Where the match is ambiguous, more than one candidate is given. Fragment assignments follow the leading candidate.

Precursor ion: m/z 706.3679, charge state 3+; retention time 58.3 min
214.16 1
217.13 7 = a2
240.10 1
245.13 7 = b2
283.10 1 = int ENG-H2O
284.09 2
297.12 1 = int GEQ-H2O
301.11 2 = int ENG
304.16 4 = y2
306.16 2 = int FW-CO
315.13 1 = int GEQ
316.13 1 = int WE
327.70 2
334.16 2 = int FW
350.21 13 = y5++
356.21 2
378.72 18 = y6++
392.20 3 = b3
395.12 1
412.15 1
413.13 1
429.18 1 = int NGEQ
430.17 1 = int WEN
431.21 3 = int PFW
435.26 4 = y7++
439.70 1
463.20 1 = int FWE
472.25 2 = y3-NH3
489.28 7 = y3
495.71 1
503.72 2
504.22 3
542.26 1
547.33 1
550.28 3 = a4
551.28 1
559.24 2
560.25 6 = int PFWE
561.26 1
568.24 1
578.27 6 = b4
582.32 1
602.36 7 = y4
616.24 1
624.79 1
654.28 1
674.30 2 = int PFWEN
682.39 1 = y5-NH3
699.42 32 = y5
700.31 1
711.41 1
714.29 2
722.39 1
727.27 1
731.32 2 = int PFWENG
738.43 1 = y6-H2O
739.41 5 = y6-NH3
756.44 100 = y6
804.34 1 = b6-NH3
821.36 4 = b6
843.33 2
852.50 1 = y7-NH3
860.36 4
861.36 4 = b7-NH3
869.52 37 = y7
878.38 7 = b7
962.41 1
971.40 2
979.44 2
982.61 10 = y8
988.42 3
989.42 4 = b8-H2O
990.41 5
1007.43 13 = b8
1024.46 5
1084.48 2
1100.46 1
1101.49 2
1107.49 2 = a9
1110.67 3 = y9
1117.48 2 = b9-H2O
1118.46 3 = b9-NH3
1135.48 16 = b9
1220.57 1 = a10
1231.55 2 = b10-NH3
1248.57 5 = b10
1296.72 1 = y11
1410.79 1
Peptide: FPFWENGEQLIGPLK(cam)ER
Posterior probability: 70%
Not ruled out: PFFWENGEQLIGPLK(cam)ER - 15%
Precursor neutral mass: 2116.082 Da

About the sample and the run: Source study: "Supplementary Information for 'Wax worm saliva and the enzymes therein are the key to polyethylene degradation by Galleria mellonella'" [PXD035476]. Sample origin: Galleria mellonella. Peptides were produced with trypsin as the protease. Spectrometer: Q Exactive HF.